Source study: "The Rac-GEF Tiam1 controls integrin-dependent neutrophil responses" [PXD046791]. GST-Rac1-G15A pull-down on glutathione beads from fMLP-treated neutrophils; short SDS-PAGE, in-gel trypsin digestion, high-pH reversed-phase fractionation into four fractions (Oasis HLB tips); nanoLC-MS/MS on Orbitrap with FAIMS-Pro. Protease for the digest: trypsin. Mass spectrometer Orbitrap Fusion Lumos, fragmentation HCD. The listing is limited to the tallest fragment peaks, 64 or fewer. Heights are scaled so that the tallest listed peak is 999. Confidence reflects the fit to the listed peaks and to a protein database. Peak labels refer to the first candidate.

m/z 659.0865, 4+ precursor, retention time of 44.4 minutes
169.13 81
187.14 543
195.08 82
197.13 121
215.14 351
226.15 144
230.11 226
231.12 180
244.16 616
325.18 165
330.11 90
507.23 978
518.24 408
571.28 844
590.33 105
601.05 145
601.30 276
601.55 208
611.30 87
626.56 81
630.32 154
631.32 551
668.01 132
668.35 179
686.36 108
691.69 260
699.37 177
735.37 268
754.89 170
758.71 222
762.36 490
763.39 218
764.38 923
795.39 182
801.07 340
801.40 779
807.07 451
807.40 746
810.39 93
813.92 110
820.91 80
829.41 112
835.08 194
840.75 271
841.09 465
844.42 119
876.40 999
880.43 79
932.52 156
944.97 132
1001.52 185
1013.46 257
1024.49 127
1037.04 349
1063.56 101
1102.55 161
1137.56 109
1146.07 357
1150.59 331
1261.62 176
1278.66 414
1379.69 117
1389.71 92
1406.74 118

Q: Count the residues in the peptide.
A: It contains 23 residues.

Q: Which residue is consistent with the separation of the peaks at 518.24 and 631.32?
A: Subtraction gives 113.08, which matches the residue mass of leucine or isoleucine (L/I) (113.08).

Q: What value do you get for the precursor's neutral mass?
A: Take the m/z, subtract 1.00728, multiply what remains by 4, and you get 2632.317 Da.

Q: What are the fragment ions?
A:
244.16,y2
518.24,y5
631.32,y6
762.36,y7
876.40,y8
1013.46,y9
507.23,y9++
571.28,y10++
880.43,y15++
686.36,y18+++
1102.55,y19++
735.37,y19+++
1146.07,y20++
764.38,y20+++
807.07,y21+++
840.75,y22+++
215.14,b2
668.35,b17+++
226.15,y2-H2O
1137.56,y20-NH3++
197.13,b2-H2O
325.18,b3-H2O
187.14,a2
230.11,TQ internal
807.40,y21+++ iso1
841.09,y22+++ iso1

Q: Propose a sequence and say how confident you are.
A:
  LTQSM(+15.99)AIIRYIADKHNMLGGC(+57.02)PK | 98%

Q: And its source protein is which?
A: Glutathione S-transferase class-mu 26 kDa isozyme (P08515, Schistosoma japonicum), residues 65 to 87.

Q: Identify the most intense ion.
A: The signal at m/z 876.40 is annotated y8: the last 8 residues (NMLGGCPK), charge 1+.